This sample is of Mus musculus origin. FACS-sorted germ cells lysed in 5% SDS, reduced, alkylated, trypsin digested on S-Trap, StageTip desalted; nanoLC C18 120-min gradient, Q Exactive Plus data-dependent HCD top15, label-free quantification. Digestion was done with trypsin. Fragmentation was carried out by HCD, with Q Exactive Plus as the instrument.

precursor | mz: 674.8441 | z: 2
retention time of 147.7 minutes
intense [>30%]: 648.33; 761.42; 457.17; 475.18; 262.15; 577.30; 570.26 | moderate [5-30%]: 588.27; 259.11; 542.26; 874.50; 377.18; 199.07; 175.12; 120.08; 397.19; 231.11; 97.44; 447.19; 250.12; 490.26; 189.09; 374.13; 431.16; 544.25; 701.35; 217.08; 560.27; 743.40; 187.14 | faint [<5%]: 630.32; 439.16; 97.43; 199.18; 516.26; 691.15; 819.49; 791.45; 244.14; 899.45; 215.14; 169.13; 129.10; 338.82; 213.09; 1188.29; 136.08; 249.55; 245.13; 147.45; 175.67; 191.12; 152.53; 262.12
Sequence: (pyro)-QFDTLLASLDSR
Reliability: firm
Molecular formula: C59H93N15O21
Mass error: +4.9 ppm
Cleavages seen: 10 of 11
Species: Mus musculus
Neutral mass: 1347.674 Da
Peak labels:
| m/z | ion |
|---|---|
| 648.33 | y6 |
| 761.42 | y7 |
| 457.17 | b4-H2O |
| 475.18 | b4 |
| 262.15 | y2 |
| 577.30 | y5 |
| 570.26 | b5-H2O |
| 588.27 | b5 |
| 259.11 | b2 |
| 874.50 | y8 |
| 377.18 | y3 |
| 199.07 | internal-DT-H2O |
| 175.12 | y1 |
| 120.08 | Imm-F |
| 231.11 | a2 |
| 447.19 | a4 |
| 490.26 | y4 |
| 189.09 | internal-DT-CO |
| 374.13 | b3 |
| 701.35 | b6 |
| 217.08 | internal-DT |
| 560.27 | y5-NH3 |
| 743.40 | y7-H2O |
| 187.14 | internal-TL-CO |
| 630.32 | y6-H2O |
| 244.14 | y2-H2O |
| 215.14 | internal-TL |
| 245.13 | y2-NH3 |